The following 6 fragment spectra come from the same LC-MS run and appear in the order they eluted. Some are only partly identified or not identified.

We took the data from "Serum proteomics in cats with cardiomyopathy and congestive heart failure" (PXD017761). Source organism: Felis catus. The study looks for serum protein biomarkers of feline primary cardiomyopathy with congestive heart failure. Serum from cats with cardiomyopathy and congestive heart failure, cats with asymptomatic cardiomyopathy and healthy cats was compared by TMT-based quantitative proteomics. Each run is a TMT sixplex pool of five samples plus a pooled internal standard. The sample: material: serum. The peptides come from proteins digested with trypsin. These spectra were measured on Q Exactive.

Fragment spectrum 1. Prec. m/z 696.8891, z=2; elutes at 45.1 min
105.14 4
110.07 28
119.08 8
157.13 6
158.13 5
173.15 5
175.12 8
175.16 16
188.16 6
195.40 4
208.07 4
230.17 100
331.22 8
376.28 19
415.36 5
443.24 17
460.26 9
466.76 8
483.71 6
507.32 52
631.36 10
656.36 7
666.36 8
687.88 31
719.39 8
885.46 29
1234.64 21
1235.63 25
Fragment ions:
mz,ion
230.17,cleaved tag
331.22,b1
376.28,y1
443.24,b6²⁺
460.26,b2
466.76,y6²⁺
507.32,y2
656.36,b4-NH3
687.88,p-NH3²⁺
719.39,y4
885.46,b6
ID: (+229.16)-TEGRPDMK(+229.16) isolated at M+1 (confident)
Elemental formula: C53[13C]8H104N14[15N]2O18S
Backbone bonds with an ion: 5 of 7
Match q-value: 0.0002
Protein match: Apolipoprotein M (APOM, A0ABI7ZGX9)

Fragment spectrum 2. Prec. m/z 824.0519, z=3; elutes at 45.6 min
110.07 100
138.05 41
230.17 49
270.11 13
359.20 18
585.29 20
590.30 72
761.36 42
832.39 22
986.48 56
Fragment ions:
mz,ion
110.07,imm. H
230.17,cleaved tag
270.11,int. PGD
359.20,y3
585.29,y5
590.30,b4
761.36,b6
832.39,b7
986.48,b9
ID: (+229.16)-SGTDGNAPGDSASHGTGSVPESPR isolated at M+1 (fairly confident)
Elemental formula: C96[13C]4H158N31[15N]O41
Backbone bonds with an ion: 6 of 23
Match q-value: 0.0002
Protein match: Fibrinogen alpha chain (FGA, A0ABI7Z0H7)

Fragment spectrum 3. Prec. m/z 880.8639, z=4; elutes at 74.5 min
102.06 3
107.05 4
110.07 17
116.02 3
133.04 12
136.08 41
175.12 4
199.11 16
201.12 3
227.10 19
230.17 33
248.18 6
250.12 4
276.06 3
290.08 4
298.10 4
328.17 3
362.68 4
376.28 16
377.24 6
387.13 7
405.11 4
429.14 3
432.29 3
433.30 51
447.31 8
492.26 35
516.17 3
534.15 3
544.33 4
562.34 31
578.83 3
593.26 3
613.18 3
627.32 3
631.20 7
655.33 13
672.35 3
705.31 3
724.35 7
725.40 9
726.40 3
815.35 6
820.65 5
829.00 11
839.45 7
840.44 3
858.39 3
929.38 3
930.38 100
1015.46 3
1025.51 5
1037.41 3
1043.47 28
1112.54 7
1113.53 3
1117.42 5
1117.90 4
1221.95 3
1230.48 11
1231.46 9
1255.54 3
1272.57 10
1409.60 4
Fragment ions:
mz,ion
102.06,imm. E
110.07,imm. H
133.04,imm. C(cam)
136.08,imm. Y
230.17,cleaved tag
276.06,int. C(+57.02)D
290.08,int. EC(+57.02)
298.10,int. HC(+57.02)
376.28,y1
377.24,b1
405.11,int. C(+57.02)ED
429.14,int. C(+57.02)MH
433.30,y2
492.26,b2
534.15,int. EC(+57.02)ED
544.33,y3-H2O
562.34,y3
655.33,b3
705.31,y10²⁺
725.40,y4
930.38,b5
1025.51,y7
1037.41,y15²⁺
1043.47,b6
1112.54,y8
1117.42,y16²⁺
1255.54,y9-NH3
1272.57,y9
ID: (+229.16)-FDYC(+57.02)DIP(+15.99)EC(+57.02)EDEC(+57.02)MHC(+57.02)SGENYEGK(+229.16) isolated at M+2 (tentative); else (+229.16)-FDYC(+57.02)DIPEC(+57.02)EDEC(+57.02)M(+15.99)HC(+57.02)SGENYEGK(+229.16) isolated at M+2 (doubtful)
Same sequence; the site is what is uncertain.
Protein match: Plasminogen (PLG, A0ABI7ZLQ3)

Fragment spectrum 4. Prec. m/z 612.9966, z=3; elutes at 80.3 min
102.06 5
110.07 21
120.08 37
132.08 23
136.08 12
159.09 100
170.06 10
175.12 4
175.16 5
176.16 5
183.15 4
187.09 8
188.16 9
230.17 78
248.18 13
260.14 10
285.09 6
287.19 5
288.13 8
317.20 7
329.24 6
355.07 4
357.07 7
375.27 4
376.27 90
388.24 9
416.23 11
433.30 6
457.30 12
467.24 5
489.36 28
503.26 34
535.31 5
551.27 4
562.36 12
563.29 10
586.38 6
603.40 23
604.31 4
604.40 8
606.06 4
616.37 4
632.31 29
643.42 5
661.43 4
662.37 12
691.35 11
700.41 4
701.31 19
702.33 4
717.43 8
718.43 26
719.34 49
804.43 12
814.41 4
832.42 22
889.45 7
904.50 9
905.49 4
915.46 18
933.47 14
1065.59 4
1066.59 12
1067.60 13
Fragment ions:
mz,ion
102.06,imm. E
159.09,imm. W
230.17,cleaved tag
260.14,int. TW-CO
288.13,int. TW
317.20,b1
376.27,y1
388.24,b2
489.36,y2
503.26,b3
586.38,y3-NH3
603.40,y3
604.31,a4
632.31,b4
691.35,a5
700.41,y4-H2O
718.43,y4
719.34,b5
804.43,a6
814.41,b6-H2O
832.42,b6
904.50,y5
915.46,b7-H2O
933.47,b7
ID: (+229.16)-SADESLTWN(+0.98)NLK(+229.16) (confident)
Elemental formula: C75[13C]8H131N17[15N]2O27
Backbone bonds with an ion: 11 of 11
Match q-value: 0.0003
Protein match: Serotransferrin (TF, A0ABI7XZV6)

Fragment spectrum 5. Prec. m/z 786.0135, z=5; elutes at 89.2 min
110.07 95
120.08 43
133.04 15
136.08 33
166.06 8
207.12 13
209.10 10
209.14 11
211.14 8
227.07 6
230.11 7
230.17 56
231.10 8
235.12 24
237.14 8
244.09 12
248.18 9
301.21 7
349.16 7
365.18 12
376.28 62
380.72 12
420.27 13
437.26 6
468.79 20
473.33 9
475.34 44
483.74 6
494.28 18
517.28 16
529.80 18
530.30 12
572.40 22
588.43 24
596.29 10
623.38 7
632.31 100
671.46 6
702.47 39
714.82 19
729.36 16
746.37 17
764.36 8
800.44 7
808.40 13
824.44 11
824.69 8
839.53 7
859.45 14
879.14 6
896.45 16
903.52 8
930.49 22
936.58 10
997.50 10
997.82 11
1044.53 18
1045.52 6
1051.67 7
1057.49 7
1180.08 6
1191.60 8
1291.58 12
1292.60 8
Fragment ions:
mz,ion
110.07,imm. H
120.08,imm. F
133.04,imm. C(cam)
136.08,imm. Y
207.12,int. PH-CO
209.10,int. AH
209.14,int. HV-CO
211.14,int. PL
230.17,cleaved tag
235.12,int. PH
237.14,int. HV
301.21,b1
349.16,int. PHN
376.28,y1
420.27,y5²⁺
468.79,y6²⁺
475.34,y2
517.28,b3
588.43,y3
632.31,b4
702.47,y4
714.82,b11²⁺
729.36,b5
764.36,b12²⁺
808.40,b17³⁺
839.53,y5
936.58,y6
997.50,b22³⁺
1057.49,b8
1291.58,b10
ID: (+229.16)-ATDDPPAC(+57.02)YAHVFDEFK(+229.16)PLVEEPHNLVK(+229.16) (confident)
Elemental formula: C171[13C]12H276N39[15N]3O51S
Backbone bonds with an ion: 15 of 27
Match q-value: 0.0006
Protein match: Albumin (ALB, P49064)

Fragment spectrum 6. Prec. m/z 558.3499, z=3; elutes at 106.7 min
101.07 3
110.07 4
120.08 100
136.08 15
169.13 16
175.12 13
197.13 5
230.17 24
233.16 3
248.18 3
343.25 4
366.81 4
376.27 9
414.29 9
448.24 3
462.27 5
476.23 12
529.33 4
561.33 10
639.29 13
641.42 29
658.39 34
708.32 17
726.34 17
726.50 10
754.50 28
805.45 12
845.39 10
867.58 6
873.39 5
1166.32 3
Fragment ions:
mz,ion
120.08,imm. F
169.13,int. PV-CO
175.12,y1
197.13,int. PV
230.17,cleaved tag
343.25,b1
414.29,b2
462.27,y4
561.33,y5
641.42,b5
658.39,y6
726.50,a6
754.50,b6
805.45,y7
867.58,b7
ID: (+229.16)-IALGGLLFPVSSLR isolated at M+1 (confident)
Elemental formula: C76[13C]4H135N18[15N]O19
Backbone bonds with an ion: 9 of 13
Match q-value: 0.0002
Protein match: Sex hormone-binding globulin (SHBG, A0ABI8A7Z9)